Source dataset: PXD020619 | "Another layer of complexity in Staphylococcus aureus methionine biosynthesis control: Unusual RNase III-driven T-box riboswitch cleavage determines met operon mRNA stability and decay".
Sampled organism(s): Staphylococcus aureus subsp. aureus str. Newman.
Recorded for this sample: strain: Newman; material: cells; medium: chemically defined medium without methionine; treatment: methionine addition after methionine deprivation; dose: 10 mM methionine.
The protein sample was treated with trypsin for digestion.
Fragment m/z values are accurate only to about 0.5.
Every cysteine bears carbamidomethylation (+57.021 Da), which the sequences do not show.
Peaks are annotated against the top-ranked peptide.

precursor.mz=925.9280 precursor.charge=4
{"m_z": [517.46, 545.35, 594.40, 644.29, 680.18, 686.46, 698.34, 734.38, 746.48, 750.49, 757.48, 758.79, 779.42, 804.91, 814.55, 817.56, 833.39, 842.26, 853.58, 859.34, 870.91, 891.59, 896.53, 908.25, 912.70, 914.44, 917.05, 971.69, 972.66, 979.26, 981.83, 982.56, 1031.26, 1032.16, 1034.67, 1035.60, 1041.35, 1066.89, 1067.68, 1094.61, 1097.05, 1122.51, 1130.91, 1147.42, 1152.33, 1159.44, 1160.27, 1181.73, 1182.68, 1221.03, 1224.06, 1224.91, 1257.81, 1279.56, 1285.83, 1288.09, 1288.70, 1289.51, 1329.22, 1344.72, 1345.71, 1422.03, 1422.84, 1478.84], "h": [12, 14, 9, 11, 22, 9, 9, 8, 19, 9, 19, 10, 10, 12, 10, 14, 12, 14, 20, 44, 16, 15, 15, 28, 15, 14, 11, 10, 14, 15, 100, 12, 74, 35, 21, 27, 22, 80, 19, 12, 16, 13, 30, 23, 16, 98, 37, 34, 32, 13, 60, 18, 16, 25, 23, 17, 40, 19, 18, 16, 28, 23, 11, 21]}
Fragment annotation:
  859.34 y7
  1181.73 y21++
  1422.03 b26++
  1147.42 b21++
  1041.35 b19++
  746.48 y6
  914.44 y24+++
  1221.03 b22++
  517.46 y4
  804.91 b15++
  750.49 b7
Call: TEGEAFDPNIHQAVVQDDNPDFESGEITQELQK (confidence 90%)
PTMs: none | Chemical formula: C158H238N42O61 | Calculated monoisotopic mass: 3699.6813 Da | Error: +0.4 ppm | Share of listed intensity explained: 15% | Backbone bonds with an ion: 10 of 32 | Protein: Protein GrpE (grpE, A6QHC4) | Organism: Staphylococcus aureus | Order not fixed by the main ion series: T1-D7, P8-N9, I10-Q12, A13-V15, Q16-N19, P20-D21, E23-E26, T28-Q29, E30-K33